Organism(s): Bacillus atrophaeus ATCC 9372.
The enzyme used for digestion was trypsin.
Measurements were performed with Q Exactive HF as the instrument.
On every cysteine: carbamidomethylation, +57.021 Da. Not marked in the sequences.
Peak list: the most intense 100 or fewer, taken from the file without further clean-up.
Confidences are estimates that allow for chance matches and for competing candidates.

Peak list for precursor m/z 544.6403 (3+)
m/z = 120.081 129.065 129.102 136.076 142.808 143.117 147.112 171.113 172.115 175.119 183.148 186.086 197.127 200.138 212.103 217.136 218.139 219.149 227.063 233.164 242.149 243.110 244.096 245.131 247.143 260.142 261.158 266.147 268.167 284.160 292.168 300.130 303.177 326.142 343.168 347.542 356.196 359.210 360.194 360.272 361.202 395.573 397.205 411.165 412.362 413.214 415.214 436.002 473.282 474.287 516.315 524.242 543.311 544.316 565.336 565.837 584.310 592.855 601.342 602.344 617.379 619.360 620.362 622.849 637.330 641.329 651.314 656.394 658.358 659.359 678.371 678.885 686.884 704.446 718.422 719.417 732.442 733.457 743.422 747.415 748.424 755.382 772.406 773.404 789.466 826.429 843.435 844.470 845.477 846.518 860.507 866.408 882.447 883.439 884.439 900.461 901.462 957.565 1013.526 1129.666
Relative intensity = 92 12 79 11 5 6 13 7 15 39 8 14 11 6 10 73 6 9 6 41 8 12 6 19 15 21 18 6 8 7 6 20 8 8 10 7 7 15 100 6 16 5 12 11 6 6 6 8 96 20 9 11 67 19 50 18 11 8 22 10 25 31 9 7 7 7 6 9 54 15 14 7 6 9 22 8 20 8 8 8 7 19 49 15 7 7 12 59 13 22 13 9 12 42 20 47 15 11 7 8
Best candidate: MKVFLIGANGQIGQR
ID confidence: near certain, 99%
Other possibilities: none
Mass error: +0.8 ppm; Matched intensity: 56%; Bond coverage: 12 of 14; Protein: Epimerase (BATR1942_02740, A0ABM5LUL8); Measured neutral mass: 1630.899 Da
Peaks accounted for: imm. F 120.081 | int GA 129.065 | int IG-CO 143.117 | int IG 171.113 | y_1 175.119 | int AN 186.086 | int VF-CO 219.149 | int FL-CO 233.164 | int QI 242.149 | int GAN 243.110 | b_4-NH3²⁺ 245.131 | int VF 247.143 | b_2 260.142 | int FL 261.158 | int NGQ 300.130 | y_2 303.177 | y_3-NH3 343.168 | b_3 359.210 | y_3 360.194 | int NGQI 413.214 | y_4 473.282 | y_4 M+1 474.287 | y_5-NH3 584.310 | y_5 601.342 | y_5 M+1 602.344 | b_5 619.360 | b_5 M+1 620.362 | y_6-NH3 641.329 | y_6 658.358 | y_6 M+1 659.359 | y_13-NH3²⁺ 678.371 | y_13²⁺ 686.884 | a_6 704.446 | b_6 732.442 | y_7-NH3 755.382 | y_7 772.406 | y_7 M+1 773.404 | b_7 789.466 | y_8 843.435 | b_8 860.507 | y_9-NH3 883.439 | y_9-NH3 M+1 884.439 | y_9 900.461 | y_9 M+1 901.462